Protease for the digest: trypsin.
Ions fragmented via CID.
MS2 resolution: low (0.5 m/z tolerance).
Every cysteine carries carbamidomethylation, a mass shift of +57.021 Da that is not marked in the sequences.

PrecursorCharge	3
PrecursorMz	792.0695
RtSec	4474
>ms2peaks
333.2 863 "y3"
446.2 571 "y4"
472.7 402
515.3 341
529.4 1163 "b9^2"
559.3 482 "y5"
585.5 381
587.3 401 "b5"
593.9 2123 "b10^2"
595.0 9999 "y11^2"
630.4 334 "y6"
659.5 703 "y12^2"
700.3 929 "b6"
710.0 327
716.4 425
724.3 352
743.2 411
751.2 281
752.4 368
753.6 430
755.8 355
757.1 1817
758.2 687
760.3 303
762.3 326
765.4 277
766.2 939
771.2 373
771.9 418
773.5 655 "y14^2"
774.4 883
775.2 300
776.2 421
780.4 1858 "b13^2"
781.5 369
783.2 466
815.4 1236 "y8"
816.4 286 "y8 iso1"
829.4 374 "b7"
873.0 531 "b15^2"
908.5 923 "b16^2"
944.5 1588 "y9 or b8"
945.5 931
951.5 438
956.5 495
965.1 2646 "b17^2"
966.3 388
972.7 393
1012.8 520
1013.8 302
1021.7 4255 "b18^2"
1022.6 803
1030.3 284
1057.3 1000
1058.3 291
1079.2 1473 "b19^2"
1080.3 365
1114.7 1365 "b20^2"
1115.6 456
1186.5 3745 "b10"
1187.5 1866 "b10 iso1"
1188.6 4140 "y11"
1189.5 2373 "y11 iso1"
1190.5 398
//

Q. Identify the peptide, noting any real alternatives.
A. RVEAMIEDLEPFEGQALLDAK
Confidence: confident

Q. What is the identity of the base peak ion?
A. Peak m/z 595.0 -> y11^2: the last 11 residues (PFEGQALLDAK), charge 2+.